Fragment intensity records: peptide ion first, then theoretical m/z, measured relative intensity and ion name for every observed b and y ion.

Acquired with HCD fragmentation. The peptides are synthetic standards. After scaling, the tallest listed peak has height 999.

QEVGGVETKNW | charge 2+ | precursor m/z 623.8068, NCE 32
	205.097 (999) "y1"
	258.108 (778) "b2"
	319.140 (365) "y2"
	339.166 (217) "y5²⁺"
	357.177 (257) "b3"
	447.235 (349) "y3"
	521.762 (131) "b10²⁺"
	548.283 (387) "y4"
	677.325 (391) "y5"
	776.394 (88) "y6"
	833.415 (151) "y7"
	890.437 (540) "y8"
	928.473 (70) "b9"
	989.505 (395) "y9"
	1042.516 (243) "b10"

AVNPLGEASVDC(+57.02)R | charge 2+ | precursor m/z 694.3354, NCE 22
	171.113 (149) "b2"
	175.119 (7) "y1"
	285.156 (333) "b3"
	335.150 (93) "y2"
	382.208 (71) "b4"
	450.177 (75) "y3"
	495.293 (89) "b5"
	503.735 (15) "y9²⁺"
	549.245 (55) "y4"
	552.261 (967) "y10²⁺"
	609.283 (999) "y11²⁺"
	636.277 (140) "y5"
	658.817 (16) "y12²⁺"
	681.357 (75) "b7"
	707.314 (202) "y6"
	752.394 (60) "b8"
	836.357 (112) "y7"
	839.426 (21) "b9"
	893.378 (439) "y8"
	938.494 (16) "b10"
	1006.462 (69) "y9"
	1053.521 (22) "b11"
	1103.515 (721) "y10"
	1213.552 (5) "b12"
	1217.558 (97) "y11"

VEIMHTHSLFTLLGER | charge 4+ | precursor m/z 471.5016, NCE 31
	175.119 (267) "y1"
	229.118 (277) "b2"
	237.637 (112) "y4²⁺"
	294.179 (28) "y5²⁺"
	304.162 (30) "y2"
	342.202 (66) "b3"
	361.183 (999) "y3"
	424.708 (77) "b7²⁺"
	468.224 (302) "b8²⁺"
	474.267 (889) "y4"
	524.766 (285) "b9²⁺"
	587.351 (186) "y5"
	598.300 (170) "b10²⁺"
	610.302 (32) "b5"
	648.824 (76) "b11²⁺"
	688.399 (85) "y6"
	705.878 (22) "y12²⁺"
	848.408 (22) "b7"
	935.440 (34) "b8"
	1195.593 (24) "b10"